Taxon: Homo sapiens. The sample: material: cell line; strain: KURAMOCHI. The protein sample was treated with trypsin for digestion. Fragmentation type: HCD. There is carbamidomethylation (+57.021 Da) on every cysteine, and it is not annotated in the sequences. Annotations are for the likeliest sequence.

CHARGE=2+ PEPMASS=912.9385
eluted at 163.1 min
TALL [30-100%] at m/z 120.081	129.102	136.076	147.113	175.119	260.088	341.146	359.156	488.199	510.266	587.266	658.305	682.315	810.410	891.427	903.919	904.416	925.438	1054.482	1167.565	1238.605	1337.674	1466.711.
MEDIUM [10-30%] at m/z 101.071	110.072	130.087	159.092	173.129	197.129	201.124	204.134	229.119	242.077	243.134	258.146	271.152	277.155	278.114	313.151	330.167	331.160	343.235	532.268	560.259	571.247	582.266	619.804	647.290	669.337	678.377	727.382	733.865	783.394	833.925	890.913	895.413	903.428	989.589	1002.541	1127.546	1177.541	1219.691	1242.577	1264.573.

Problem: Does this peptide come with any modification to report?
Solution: Yes, namely carbamylation on the N-terminus.

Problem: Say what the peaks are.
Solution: 175.119 -> y1, 510.266 -> y4, 682.315 -> y6, 810.410 -> y7, 925.438 -> y8, 1054.482 -> y9, 1167.565 -> y10, 1238.605 -> y11, 619.804 -> y11(2+), 1337.674 -> y12, 669.337 -> y12(2+), 1466.711 -> y13, 733.865 -> y13(2+), 783.394 -> y14(2+), 833.925 -> y15(2+), 260.088 -> b2, 359.156 -> b3, 488.199 -> b4, 587.266 -> b5, 658.305 -> b6, 242.077 -> b2-H2O, 341.146 -> b3-H2O, 331.160 -> a3, 904.416 -> parent-NH3(2+), 173.129 -> int(TV-CO), 201.124 -> int(TV), 229.119 -> int(VE), 243.134 -> int(LE), 330.167 -> int(TVE), 120.081 -> imm. F

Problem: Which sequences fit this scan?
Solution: (carb)-DTVEVALEDKGDSTFR
Confidence: 99%

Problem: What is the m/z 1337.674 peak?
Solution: The peak at m/z 1337.674 comes from y12, that is, the last 12 residues (VALEDKGDSTFR), charge 1+.

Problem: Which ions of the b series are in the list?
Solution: b2, b3, b4, b5 and b6.

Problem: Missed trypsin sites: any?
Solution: 1 missed: after K10.